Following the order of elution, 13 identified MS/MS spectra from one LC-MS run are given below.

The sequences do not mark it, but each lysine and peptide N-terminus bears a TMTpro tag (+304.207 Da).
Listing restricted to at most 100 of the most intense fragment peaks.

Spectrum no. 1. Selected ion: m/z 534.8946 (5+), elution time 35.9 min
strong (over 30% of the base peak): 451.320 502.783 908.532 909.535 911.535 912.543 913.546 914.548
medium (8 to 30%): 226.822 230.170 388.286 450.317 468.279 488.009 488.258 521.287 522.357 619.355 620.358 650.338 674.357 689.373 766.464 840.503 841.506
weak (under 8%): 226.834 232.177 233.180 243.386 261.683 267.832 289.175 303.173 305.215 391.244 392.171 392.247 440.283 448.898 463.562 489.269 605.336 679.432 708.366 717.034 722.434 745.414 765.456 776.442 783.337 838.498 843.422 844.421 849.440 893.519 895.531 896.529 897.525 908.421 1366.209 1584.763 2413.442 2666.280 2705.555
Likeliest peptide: YHPDRNQGDKEAEAK
ID confidence: high
Modifications: only the fixed ones
Mass error: +0.9 ppm
Bond coverage: 5 of 14
Stretches of unproven order: P3-E11, A12-E13
Ions assigned:
* 261.683 = y2²⁺
* 303.173 = b2²⁺
* 305.215 = cleaved tag
* 440.283 = a1
* 451.320 = y1
* 468.279 = b1
* 522.357 = y2
* 605.336 = b2
* 650.338 = b11³⁺
* 689.373 = y13³⁺
* 717.034 = b13³⁺
* 722.434 = y4

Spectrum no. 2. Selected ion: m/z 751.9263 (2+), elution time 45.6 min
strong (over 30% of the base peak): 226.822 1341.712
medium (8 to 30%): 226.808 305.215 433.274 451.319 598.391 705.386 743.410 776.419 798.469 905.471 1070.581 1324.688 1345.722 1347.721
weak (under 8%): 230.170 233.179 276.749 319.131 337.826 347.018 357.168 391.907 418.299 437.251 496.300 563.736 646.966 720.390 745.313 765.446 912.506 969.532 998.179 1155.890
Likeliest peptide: QTGNAEFK
ID confidence: very high
Modifications: only the fixed ones
Mass error: -0.4 ppm
Bond coverage: 7 of 7
Stretches of unproven order: none
Ions assigned:
* 305.215 = cleaved tag
* 433.274 = b1
* 451.319 = y1
* 598.391 = y2
* 705.386 = b4
* 743.410 = precursor-NH3²⁺
* 776.419 = b5
* 798.469 = y4
* 905.471 = b6
* 912.506 = y5
* 969.532 = y6
* 1070.581 = y7

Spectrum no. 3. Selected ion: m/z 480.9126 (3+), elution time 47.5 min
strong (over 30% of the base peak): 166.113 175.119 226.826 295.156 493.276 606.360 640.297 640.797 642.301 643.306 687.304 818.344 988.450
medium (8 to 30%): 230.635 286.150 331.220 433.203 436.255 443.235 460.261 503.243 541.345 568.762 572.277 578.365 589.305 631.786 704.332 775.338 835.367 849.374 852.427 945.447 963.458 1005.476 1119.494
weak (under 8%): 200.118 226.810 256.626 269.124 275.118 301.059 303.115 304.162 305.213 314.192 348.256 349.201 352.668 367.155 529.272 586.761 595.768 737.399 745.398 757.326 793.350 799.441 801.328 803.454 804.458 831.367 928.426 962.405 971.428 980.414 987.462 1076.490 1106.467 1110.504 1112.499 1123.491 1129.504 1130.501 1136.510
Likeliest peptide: MGIMDEERR
ID confidence: very high
Modifications: only the fixed ones
Mass error: -1.8 ppm
Bond coverage: 8 of 8
Stretches of unproven order: none
Ions assigned:
* 166.113 = y2²⁺
* 175.119 = y1
* 230.635 = y3²⁺
* 286.150 = y4-H2O²⁺
* 295.156 = y4²⁺
* 305.213 = cleaved tag
* 314.192 = y2-NH3
* 331.220 = y2
* 352.668 = y5²⁺
* 436.255 = b1
* 443.235 = y3-NH3
* 460.261 = y3
* 493.276 = b2
* 503.243 = y8²⁺
* 572.277 = y4-NH3
* 578.365 = a3
* 589.305 = y4
* 606.360 = b3
* 687.304 = y5-NH3
* 704.332 = y5
* 737.399 = b4
* 818.344 = y6-NH3
* 835.367 = y6
* 852.427 = b5
* 963.458 = b6-H2O
* 987.462 = y8-H2O
* 988.450 = y8-NH3
* 1005.476 = y8
* 1110.504 = b7

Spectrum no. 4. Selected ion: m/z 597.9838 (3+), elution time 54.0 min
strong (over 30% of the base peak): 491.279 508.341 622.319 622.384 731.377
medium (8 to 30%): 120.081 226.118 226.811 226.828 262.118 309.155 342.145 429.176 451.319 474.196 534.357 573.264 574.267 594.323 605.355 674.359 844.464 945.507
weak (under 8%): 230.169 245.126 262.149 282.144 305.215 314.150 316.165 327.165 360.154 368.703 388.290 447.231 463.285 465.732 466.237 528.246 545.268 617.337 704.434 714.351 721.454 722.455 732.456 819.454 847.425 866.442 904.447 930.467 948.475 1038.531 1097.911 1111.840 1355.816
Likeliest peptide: GEMPQTIGGGIGQSR
ID confidence: very high
Modifications: only the fixed ones
Mass error: +1.4 ppm
Bond coverage: 9 of 14
Stretches of unproven order: G1-E2, P4-Q5, G10-I11, G12-Q13, S14-R15
Ions assigned:
* 226.118 = internal PQ
* 245.126 = y2-NH3
* 262.149 = y2
* 305.215 = cleaved tag
* 309.155 = internal PQT-H2O
* 327.165 = internal PQT
* 447.231 = y4
* 463.285 = a2
* 491.279 = b2
* 594.323 = a3
* 617.337 = y6
* 622.319 = b3
* 674.359 = y7
* 714.351 = y8-NH3
* 731.377 = y8
* 844.464 = y9
* 847.425 = b5
* 930.467 = b6-H2O
* 945.507 = y10
* 948.475 = b6

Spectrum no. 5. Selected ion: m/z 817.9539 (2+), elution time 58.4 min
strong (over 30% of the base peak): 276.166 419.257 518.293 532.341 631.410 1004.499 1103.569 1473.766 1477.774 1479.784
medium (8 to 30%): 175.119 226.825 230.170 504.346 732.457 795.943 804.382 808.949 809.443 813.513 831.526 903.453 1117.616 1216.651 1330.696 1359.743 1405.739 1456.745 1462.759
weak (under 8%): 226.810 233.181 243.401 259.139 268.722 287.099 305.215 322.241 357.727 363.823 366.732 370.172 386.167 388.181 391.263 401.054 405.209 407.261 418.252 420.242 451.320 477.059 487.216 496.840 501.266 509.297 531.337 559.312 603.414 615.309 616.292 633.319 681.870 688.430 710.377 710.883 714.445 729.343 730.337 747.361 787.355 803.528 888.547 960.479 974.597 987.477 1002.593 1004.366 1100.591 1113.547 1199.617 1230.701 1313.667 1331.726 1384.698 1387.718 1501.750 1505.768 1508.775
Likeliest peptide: NIVTVGNDIETR
ID confidence: very high
Modifications: only the fixed ones
Mass error: -1.7 ppm
Bond coverage: 11 of 11
Stretches of unproven order: none
Ions assigned:
* 175.119 = y1
* 259.139 = y2-NH3
* 276.166 = y2
* 287.099 = internal GND
* 305.215 = cleaved tag
* 386.167 = internal VGND
* 388.181 = y3-NH3
* 391.263 = a1
* 405.209 = y3
* 419.257 = b1
* 501.266 = y4-NH3
* 504.346 = a2
* 518.293 = y4
* 532.341 = b2
* 603.414 = a3
* 615.309 = y5-H2O
* 616.292 = y5-NH3
* 631.410 = b3
* 633.319 = y5
* 714.445 = b4-H2O
* 730.337 = y6-NH3
* 732.457 = b4
* 747.361 = y6
* 787.355 = y7-NH3
* 803.528 = a5
* 804.382 = y7
* 808.949 = precursor-H2O²⁺
* 809.443 = precursor-NH3²⁺
* 813.513 = b5-H2O
* 831.526 = b5
* 888.547 = b6
* 903.453 = y8
* 974.597 = a7
* 987.477 = y9-NH3
* 1002.593 = b7
* 1004.499 = y9
* 1100.591 = b8-NH3
* 1103.569 = y10
* 1117.616 = b8
* 1199.617 = y11-NH3
* 1216.651 = y11
* 1230.701 = b9
* 1359.743 = b10

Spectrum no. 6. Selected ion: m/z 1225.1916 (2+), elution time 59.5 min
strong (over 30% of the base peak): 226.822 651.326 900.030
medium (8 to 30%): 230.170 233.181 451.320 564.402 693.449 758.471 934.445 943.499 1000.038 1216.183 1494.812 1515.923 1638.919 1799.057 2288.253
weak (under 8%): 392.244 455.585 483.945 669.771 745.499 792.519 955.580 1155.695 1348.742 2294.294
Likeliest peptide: SSGDPADQKYVELK
ID confidence: very high
Modifications: only the fixed ones
Mass error: +0.2 ppm
Bond coverage: 8 of 13
Stretches of unproven order: S2-D4, P5-D7, Q8-K9
Ions assigned:
* 392.244 = b1
* 451.320 = y1
* 564.402 = y2
* 651.326 = b4
* 693.449 = y3
* 758.471 = y7²⁺
* 792.519 = y4
* 900.030 = y10²⁺
* 934.445 = b7
* 943.499 = b12²⁺
* 955.580 = y5
* 1000.038 = b13²⁺
* 1216.183 = precursor-H2O²⁺
* 1494.812 = b9
* 1515.923 = y7
* 1799.057 = y10

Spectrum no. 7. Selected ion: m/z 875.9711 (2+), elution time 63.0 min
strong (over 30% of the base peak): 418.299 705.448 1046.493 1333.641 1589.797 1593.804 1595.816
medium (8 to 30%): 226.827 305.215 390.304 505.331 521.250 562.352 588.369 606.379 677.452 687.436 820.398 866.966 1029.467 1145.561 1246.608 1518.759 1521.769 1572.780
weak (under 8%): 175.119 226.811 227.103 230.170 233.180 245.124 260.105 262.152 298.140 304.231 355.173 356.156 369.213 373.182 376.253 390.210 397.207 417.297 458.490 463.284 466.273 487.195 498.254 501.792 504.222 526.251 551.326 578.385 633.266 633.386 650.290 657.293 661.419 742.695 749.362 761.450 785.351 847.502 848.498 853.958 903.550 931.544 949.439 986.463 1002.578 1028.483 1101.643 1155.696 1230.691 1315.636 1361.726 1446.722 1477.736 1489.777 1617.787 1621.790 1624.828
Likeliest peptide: ISTVPEAVEMQSR
ID confidence: very high
Modifications: only the fixed ones
Mass error: +1.2 ppm
Bond coverage: 12 of 12
Stretches of unproven order: none
Ions assigned:
* 175.119 = y1
* 227.103 = internal PE
* 245.124 = y2-NH3
* 260.105 = internal MQ
* 262.152 = y2
* 298.140 = internal PEA
* 305.215 = cleaved tag
* 373.182 = y3-NH3
* 390.210 = y3
* 390.304 = a1
* 397.207 = internal VPEA
* 418.299 = b1
* 504.222 = y4-NH3
* 505.331 = b2
* 521.250 = y4
* 526.251 = internal PEAVE
* 578.385 = a3
* 588.369 = b3-H2O
* 606.379 = b3
* 633.266 = y5-NH3
* 650.290 = y5
* 657.293 = internal PEAVEM
* 677.452 = a4
* 687.436 = b4-H2O
* 705.448 = b4
* 749.362 = y6
* 820.398 = y7
* 866.966 = precursor-H2O²⁺
* 903.550 = a6
* 931.544 = b6
* 949.439 = y8
* 1002.578 = b7
* 1028.483 = y9-H2O
* 1029.467 = y9-NH3
* 1046.493 = y9
* 1101.643 = b8
* 1145.561 = y10
* 1230.691 = b9
* 1246.608 = y11
* 1315.636 = y12-H2O
* 1333.641 = y12
* 1361.726 = b10
* 1489.777 = b11

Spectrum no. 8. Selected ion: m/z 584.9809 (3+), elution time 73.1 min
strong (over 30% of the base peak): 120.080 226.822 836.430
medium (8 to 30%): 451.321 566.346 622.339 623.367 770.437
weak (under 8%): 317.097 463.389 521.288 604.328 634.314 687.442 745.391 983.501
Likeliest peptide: SETVDFFGDK
ID confidence: very high
Modifications: only the fixed ones
Mass error: -1.0 ppm
Bond coverage: 7 of 9
Stretches of unproven order: S1-E2, V4-D5
Ions assigned:
* 120.080 = immonium F
* 451.321 = y1
* 521.288 = b2
* 566.346 = y2
* 604.328 = b3-H2O
* 622.339 = b3
* 623.367 = y3
* 770.437 = y4
* 836.430 = b5
* 983.501 = b6

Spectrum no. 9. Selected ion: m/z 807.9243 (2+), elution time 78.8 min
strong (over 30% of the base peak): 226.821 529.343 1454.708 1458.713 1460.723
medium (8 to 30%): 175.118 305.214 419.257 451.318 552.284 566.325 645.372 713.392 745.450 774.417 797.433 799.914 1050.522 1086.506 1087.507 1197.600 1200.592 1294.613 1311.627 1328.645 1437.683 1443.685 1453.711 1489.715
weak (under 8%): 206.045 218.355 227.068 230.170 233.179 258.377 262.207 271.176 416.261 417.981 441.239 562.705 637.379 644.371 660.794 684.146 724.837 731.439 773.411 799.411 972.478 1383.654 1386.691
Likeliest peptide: NFFEEDLQIR
ID confidence: very high
Modifications: only the fixed ones
Mass error: -2.1 ppm
Bond coverage: 8 of 9
Stretches of unproven order: Q8-I9
Ions assigned:
* 175.118 = y1
* 271.176 = y2-NH3
* 305.214 = cleaved tag
* 416.261 = y3
* 419.257 = b1
* 529.343 = y4
* 566.325 = b2
* 644.371 = y5
* 713.392 = b3
* 773.411 = y6
* 799.411 = precursor-NH3²⁺
* 1086.506 = b6
* 1087.507 = b6+i

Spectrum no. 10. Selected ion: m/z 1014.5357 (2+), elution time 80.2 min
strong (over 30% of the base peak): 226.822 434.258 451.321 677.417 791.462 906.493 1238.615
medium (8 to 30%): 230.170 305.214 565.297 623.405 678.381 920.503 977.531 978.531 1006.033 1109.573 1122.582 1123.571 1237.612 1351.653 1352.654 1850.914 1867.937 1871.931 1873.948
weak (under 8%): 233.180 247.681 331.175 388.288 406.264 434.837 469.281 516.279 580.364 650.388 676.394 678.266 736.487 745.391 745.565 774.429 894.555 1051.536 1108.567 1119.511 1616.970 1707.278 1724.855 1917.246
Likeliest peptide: EMLLDAMENPEK
ID confidence: very high
Modifications: only the fixed ones
Mass error: +0.2 ppm
Bond coverage: 11 of 11
Stretches of unproven order: none
Ions assigned:
* 305.214 = cleaved tag
* 406.264 = a1
* 434.258 = b1
* 451.321 = y1
* 565.297 = b2
* 580.364 = y2
* 650.388 = a3
* 677.417 = y3
* 678.381 = b3
* 774.429 = y4-NH3
* 791.462 = b4
* 906.493 = b5
* 920.503 = y5
* 977.531 = b6
* 978.531 = b6+i
* 1006.033 = precursor-NH3²⁺
* 1051.536 = y6
* 1108.567 = b7
* 1122.582 = y7
* 1237.612 = b8
* 1351.653 = b9
* 1352.654 = b9+i

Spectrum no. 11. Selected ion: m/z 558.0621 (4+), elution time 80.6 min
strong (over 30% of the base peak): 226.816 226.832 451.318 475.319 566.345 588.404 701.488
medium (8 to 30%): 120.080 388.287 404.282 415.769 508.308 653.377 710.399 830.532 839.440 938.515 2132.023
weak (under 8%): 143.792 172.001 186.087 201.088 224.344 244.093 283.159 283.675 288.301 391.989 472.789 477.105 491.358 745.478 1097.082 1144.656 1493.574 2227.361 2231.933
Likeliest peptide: VALIENAEFVEGSDK
ID confidence: very high
Modifications: only the fixed ones
Mass error: +0.3 ppm
Bond coverage: 12 of 14
Stretches of unproven order: N6-E8
Ions assigned:
* 120.080 = immonium F
* 186.087 = internal NA
* 201.088 = internal AE
* 244.093 = internal EN
* 283.675 = y2²⁺
* 404.282 = b1
* 451.318 = y1
* 475.319 = b2
* 566.345 = y2
* 588.404 = b3
* 653.377 = y3
* 701.488 = b4
* 710.399 = y4
* 830.532 = b5
* 839.440 = y5
* 938.515 = y6
* 1144.656 = b8

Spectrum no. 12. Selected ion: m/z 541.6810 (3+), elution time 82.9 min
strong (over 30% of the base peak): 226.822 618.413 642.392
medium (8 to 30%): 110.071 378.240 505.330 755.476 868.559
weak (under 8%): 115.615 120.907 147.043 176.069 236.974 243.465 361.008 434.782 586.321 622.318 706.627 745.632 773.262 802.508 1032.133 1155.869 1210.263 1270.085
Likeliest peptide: TVLHLIPSGILR
ID confidence: high
Modifications: only the fixed ones
Mass error: +0.5 ppm
Bond coverage: 5 of 11
Stretches of unproven order: T1-V2, P7-R12
Ions assigned:
* 110.071 = immonium H
* 378.240 = b4²⁺
* 434.782 = b5²⁺
* 505.330 = b2
* 618.413 = b3
* 642.392 = y6
* 755.476 = b4
* 868.559 = b5

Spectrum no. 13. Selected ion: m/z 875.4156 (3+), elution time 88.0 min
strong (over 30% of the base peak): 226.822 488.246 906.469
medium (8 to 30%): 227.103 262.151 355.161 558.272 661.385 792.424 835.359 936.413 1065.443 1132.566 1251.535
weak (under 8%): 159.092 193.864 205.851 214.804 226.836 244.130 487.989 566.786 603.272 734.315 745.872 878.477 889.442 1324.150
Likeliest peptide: GLGEMNPEQLWETTMDPESR
ID confidence: very high
Modifications: only the fixed ones
Mass error: +1.2 ppm
Bond coverage: 12 of 19
Stretches of unproven order: G1-E4, P7-E8, Q9-L10, P17-E18, S19-R20
Ions assigned:
* 159.092 = immonium W
* 227.103 = internal PE
* 262.151 = y2
* 355.161 = internal PEQ
* 488.246 = y4
* 603.272 = y5
* 661.385 = b4
* 734.315 = y6
* 792.424 = b5
* 835.359 = y7
* 878.477 = a6
* 889.442 = b6-NH3
* 906.469 = b6
* 936.413 = y8
* 1065.443 = y9
* 1132.566 = b8
* 1251.535 = y10

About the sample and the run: enzyme=trypsin. Mass spectrometer: Orbitrap Fusion Lumos.